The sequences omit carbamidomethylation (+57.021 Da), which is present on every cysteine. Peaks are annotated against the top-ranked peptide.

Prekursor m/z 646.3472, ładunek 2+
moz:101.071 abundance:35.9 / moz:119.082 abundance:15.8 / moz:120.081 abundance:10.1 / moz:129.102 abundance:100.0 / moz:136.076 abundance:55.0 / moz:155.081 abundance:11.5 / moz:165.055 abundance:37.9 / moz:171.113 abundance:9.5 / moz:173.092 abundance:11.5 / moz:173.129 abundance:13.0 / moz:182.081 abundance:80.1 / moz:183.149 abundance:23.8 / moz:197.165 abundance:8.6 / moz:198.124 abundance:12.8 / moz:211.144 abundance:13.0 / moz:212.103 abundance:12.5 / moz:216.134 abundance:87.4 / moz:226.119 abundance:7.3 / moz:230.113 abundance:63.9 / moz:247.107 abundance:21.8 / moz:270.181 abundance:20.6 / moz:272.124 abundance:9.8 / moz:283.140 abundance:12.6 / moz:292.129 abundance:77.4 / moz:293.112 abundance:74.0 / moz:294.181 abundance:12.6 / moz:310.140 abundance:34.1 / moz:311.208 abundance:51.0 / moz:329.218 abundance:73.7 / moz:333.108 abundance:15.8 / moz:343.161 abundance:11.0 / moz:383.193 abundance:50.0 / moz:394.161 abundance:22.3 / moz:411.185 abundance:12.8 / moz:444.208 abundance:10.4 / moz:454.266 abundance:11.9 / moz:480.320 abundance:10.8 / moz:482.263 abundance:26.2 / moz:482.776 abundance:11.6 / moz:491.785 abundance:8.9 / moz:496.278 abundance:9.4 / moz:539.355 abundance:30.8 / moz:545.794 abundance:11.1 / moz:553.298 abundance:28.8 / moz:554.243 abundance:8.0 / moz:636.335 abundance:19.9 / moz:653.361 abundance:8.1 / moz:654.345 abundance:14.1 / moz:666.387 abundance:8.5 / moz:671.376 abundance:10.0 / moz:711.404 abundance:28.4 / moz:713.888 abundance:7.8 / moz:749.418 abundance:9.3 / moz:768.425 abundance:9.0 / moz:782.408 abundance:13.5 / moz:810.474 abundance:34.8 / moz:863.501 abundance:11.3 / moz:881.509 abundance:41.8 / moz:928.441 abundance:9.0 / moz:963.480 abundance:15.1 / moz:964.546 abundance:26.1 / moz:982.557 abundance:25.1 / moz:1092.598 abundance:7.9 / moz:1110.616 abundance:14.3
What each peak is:
- y1 +Y, 182.081
- y2 +Q, 310.140
- y3 +T, 411.185
- y9, 963.480
- b2 +SK, 216.134
- b3 +L, 329.218
- b5 +PI, 539.355
- b7 +GD, 711.404
- b8 +V, 810.474
- b9 +A, 881.509
- b10 +T, 982.557
- b10 2+, 491.785
- b11 +Q, 1110.616
- y2-H2O, 292.129
- y2-NH3, 293.112
- y3-NH3, 394.161
- b2-H2O, 198.124
- b3-H2O, 311.208
- b9-H2O, 863.501
- b10-H2O, 964.546
- b10-H2O 2+, 482.776
- b11-H2O, 1092.598
- internal AT-H2O, 155.081
- internal IG, 171.113
- internal AT, 173.092
- internal LP-CO, 183.149
- internal LP, 211.144
- internal TQ-H2O, 212.103
- internal TQ, 230.113
- internal GDV, 272.124
- internal GDVA, 343.161
- internal PIGD, 383.193
- internal PIGDV, 482.263
- internal PIGDVA, 553.298
- immonium Q, 101.071
- immonium Y, 136.076
Best candidate: SKLPIGDVATQY - near certain
Modifications: none | Chemical formula: C58H94N14O19 | Monoisotopic mass: 1290.6820 Da | Precursor error: -1.6 ppm | Matched intensity: 72% | Backbone bonds with an ion: 8 of 11 | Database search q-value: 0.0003 | Source protein: T-complex protein 1 subunit eta (CCT7, Q99832) | Protein positions: 291-302

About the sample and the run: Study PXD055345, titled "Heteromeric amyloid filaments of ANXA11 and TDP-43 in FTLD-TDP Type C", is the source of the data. The sample under study is from Homo sapiens. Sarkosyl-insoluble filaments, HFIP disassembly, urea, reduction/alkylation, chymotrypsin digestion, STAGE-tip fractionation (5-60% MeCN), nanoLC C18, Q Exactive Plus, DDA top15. The sample: material: prefrontal cortex, sarkosyl-insoluble filament extract; clinical group: FTLD-TDP type C; extract: sarkosyl-insoluble, chymotrypsin digest; fraction: 3. Digestion enzyme: chymotrypsin. Instrument used: Q Exactive Plus. Fragmentation used: HCD.